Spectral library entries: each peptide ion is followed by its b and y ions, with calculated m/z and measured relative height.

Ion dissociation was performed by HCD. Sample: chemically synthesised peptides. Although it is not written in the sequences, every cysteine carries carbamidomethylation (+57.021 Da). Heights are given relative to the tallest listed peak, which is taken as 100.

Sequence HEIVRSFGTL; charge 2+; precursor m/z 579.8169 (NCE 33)
1021.568|100 = y9
892.525|96 = y8
267.109|52 = b2
779.441|32 = y7
514.270|11 = b9^2+
680.373|9 = y6
380.193|8 = b3
463.746|6 = b8^2+
926.484|6 = b8
132.102|5 = y1
233.150|5 = y2
435.235|4 = b7^2+
479.261|3 = b4
361.701|2 = b6^2+
635.362|2 = b5
722.394|2 = b6
869.463|2 = b7
1027.532|2 = b9
318.185|1 = b5^2+

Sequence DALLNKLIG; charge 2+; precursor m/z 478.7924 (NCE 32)
768.461|100 = b7
187.071|91 = b2
300.155|74 = b3
544.345|41 = y5
657.429|38 = y6
189.123|32 = y2
655.377|23 = b6
413.239|20 = b4
430.302|20 = y4
527.282|17 = b5
770.513|9 = y7
328.192|3 = b6^2+
385.760|2 = y7^2+

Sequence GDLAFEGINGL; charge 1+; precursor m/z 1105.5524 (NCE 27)
690.309|100 = b7
803.393|82 = b8
633.288|56 = b6
357.177|49 = b4
602.314|44 = y6
504.245|43 = b5
286.140|41 = b3
303.166|40 = y3
749.383|40 = y7
974.458|25 = b10
473.272|21 = y5
917.436|17 = b9
820.420|9 = y8

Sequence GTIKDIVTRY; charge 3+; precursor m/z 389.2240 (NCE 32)
439.230|100 = y3
515.282|29 = b5
538.298|28 = y4
628.366|17 = b6
766.409|14 = y6
338.182|6 = y2
651.382|6 = y5
159.076|5 = b2
447.756|5 = y7^2+
400.255|3 = b4
182.081|2 = y1
894.504|2 = y7